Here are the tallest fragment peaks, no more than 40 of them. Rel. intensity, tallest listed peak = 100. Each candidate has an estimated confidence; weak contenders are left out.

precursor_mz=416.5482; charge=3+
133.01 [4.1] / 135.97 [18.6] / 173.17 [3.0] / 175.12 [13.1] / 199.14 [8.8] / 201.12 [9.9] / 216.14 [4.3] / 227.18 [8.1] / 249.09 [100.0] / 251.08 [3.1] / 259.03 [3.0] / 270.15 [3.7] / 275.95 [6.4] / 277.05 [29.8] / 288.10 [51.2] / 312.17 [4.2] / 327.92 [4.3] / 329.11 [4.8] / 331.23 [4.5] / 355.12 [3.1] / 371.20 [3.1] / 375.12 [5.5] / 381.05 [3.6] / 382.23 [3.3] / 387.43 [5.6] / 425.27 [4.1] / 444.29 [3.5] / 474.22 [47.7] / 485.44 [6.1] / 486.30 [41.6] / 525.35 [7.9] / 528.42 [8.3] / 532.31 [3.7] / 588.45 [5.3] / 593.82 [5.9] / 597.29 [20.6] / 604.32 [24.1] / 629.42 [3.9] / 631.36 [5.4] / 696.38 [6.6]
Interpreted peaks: 175.12 y1; 312.17 y2; 425.27 y3; 597.29 y5; 696.38 y6; 486.30 y9^2; 277.05 b2; 528.42 b10-H2O^2; 249.09 a2; 135.97 immonium Y
Candidate: YIGSMVGDIHR (99%)
Chemical formula: C54H86N16O16S
Theoretical neutral mass: 1246.6128 Da
Mass error: +7.9 ppm
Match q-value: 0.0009
Observed mass: 1246.623 Da
Residues the ladder does not order: Y1-I2, G3-M5, G7-D8

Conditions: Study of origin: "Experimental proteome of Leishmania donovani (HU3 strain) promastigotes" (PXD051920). Sample species: Leishmania donovani. Sample details: strain: HU3; material: promastigote cells; time: mid-logarithmic growth phase; medium: RPMI with 10% fetal bovine serum and hemin. Digestion: trypsin. The peptides were measured on LTQ Orbitrap Velos. Low-resolution MS/MS; allow 0.5 m/z on fragment masses.